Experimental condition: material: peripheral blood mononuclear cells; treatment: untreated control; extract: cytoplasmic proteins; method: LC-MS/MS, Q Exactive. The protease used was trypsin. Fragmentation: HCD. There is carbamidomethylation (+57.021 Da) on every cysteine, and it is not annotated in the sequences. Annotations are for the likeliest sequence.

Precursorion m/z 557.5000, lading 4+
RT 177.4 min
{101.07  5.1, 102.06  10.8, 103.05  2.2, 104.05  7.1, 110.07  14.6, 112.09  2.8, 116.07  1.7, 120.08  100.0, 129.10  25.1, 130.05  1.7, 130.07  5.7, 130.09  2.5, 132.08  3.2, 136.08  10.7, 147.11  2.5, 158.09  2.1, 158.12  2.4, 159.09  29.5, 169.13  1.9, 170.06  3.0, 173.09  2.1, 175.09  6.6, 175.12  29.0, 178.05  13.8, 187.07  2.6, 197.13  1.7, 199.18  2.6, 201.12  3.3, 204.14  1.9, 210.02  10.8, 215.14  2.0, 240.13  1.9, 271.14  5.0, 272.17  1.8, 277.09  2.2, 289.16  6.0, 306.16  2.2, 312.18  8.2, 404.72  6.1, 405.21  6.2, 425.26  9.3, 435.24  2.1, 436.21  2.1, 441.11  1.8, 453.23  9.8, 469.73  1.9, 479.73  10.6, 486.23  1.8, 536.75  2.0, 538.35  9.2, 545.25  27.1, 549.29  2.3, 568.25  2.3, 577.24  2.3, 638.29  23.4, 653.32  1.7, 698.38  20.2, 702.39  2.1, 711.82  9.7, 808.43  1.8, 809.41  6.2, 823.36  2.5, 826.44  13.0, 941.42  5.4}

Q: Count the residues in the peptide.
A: 17 residues.

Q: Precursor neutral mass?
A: Applying (m/z − 1.00728) × 4 yields 2225.971 Da.

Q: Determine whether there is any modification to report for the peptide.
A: Yes. To report: oxidation on M3.

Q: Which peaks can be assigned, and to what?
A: y1 +R = 175.12; y2 +M = 306.16; y3 +F = 453.23; y4 +D = 568.25; y6 2+ +FR = 436.21; y7 2+ +S = 479.73; y8 2+ +M = 545.25; y9 2+ +W = 638.29; y10 2+ +F = 711.82; y1-NH3 = 158.09; y7-NH3 = 941.42; y8-NH3 2+ = 536.75; b4-H2O = 486.23; int GE = 187.07; int M(ox)E = 277.09; imm(E) = 102.06; imm(M) = 104.05; imm(R-NH3) = 112.09; imm(F) = 120.08; imm(W) = 159.09

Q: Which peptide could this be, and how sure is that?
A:
- VKM(ox)EDGEFWMSFRDFMR, 0.99

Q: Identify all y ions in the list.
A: y1, y2, y3, y4, y6, y7, y8, y9 and y10.